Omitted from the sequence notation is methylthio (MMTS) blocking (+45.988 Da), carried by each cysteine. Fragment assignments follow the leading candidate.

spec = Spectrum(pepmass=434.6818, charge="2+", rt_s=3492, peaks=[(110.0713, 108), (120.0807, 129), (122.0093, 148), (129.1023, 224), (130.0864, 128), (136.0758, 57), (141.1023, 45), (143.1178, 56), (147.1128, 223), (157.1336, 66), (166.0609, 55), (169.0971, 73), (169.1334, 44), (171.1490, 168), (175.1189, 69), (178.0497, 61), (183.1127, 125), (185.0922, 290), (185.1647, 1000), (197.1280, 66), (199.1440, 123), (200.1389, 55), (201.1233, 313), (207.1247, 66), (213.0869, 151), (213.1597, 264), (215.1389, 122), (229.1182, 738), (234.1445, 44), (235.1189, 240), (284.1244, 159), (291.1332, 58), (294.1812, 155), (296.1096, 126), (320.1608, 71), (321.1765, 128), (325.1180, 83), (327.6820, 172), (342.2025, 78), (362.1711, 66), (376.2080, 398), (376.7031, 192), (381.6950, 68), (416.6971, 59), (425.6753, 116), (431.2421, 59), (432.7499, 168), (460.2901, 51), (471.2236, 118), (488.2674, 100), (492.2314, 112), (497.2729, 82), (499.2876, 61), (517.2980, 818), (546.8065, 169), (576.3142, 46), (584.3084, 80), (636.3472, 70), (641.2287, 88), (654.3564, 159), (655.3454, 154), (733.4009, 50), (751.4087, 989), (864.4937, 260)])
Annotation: y1 +K at 147.1128, y2 +C at 296.1096, y4 +PV at 492.2314, y5 +C at 641.2287, y1-H2O at 129.1023, y1-NH3 at 130.0864, a2 at 200.1389, parent-H2O++ at 425.6753
Peptide matches:
* QVCPVCK (0.90)
Formula: C34H61N9O9S4 | Mass error: +1.8 ppm | Intensity explained: 10% | Residues the ladder does not order: Q1-V2, P4-V5
Probably co-isolated: LVVELPHPVSSK/3 at m/z 435.59, with b2 at 213.1597, y2 at 234.1445, y3 at 321.1765, y5 at 517.2980, y6 at 654.3564, y7 at 751.4087, y8 at 864.4937

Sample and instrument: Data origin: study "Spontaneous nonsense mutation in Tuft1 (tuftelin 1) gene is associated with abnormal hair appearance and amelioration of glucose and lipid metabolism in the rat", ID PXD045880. The sample analysed here came from Rattus norvegicus. Proteins were subjected to digestion with trypsin. Run on Orbitrap Exploris 480, fragmented with HCD.